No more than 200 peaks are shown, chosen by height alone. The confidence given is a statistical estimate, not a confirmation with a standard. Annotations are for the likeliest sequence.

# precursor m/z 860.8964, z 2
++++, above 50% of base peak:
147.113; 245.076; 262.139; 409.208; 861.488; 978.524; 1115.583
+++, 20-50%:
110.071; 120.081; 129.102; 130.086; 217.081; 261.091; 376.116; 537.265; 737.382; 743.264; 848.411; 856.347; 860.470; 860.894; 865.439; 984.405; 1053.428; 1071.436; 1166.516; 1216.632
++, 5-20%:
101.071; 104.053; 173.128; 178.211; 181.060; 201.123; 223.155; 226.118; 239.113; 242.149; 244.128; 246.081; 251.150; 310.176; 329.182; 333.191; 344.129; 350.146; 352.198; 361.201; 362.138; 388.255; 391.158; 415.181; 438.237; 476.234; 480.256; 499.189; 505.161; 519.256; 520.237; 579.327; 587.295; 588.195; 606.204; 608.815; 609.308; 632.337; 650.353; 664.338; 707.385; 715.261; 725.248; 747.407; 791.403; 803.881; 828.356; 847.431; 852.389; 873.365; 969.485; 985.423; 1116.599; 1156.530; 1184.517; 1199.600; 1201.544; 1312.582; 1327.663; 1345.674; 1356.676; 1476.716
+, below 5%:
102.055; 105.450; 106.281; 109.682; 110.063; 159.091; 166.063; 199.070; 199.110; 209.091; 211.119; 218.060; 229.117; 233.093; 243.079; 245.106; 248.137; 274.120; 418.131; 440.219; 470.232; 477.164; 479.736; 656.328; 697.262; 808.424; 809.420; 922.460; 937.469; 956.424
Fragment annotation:
ion	m/z
y1	147.113
y2	262.139
y3	409.208
y4	537.265
y5	650.353
y6	737.382
y7	865.439
y8	978.524
y9	1115.583
y10	1216.632
y10²⁺	608.815
y11	1345.674
y12	1476.716
b2	245.076
b3	376.116
b4	505.161
b5	606.204
b6	743.264
b7	856.347
b8	984.405
b9	1071.436
b10	1184.517
b11	1312.582
y1-H2O	129.102
y1-NH3	130.086
y2-H2O	244.128
y4-H2O	519.256
y4-NH3	520.237
y5-H2O	632.337
y7-H2O	847.431
y7-NH3	848.411
y10-NH3	1199.600
y11-H2O	1327.663
y11-H2O²⁺	664.338
b5-H2O	588.195
b6-H2O	725.248
b9-H2O	1053.428
b10-H2O	1166.516
a2	217.081
a4	477.164
a7	828.356
a10	1156.530
precursor-NH3²⁺	852.389
precursor²⁺	860.894
internal-SL-CO	173.128
internal-SL	201.123
internal-TH-CO	211.119
internal-HL-CO	223.155
internal-EM-CO	233.093
internal-TH	239.113
internal-LQ	242.149
internal-EM-H2O	243.079
internal-HL	251.150
internal-EM	261.091
internal-LQS	329.182
internal-MET-H2O	344.129
internal-THL	352.198
internal-MET	362.138
internal-QFD	391.158
internal-THLQ	480.256
Q immonium	101.071
E immonium	102.055
M immonium	104.053
H immonium	110.071
F immonium	120.081
b2 13C	246.081
Possible identities:
#1 DEMETHLQSLQFDK (almost certain)
Calculated mass: 1719.7774 Da | Precursor error: +0.5 ppm | Explained intensity: 77% | Cleavages seen: 12 of 13 | Measured neutral mass: 1719.778 Da | Stretches of unproven order: D1-E2

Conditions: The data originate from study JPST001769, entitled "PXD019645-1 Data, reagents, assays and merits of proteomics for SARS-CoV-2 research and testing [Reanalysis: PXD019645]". Peptides were generated by digestion with trypsin. Instrument of acquisition: Orbitrap Fusion Lumos.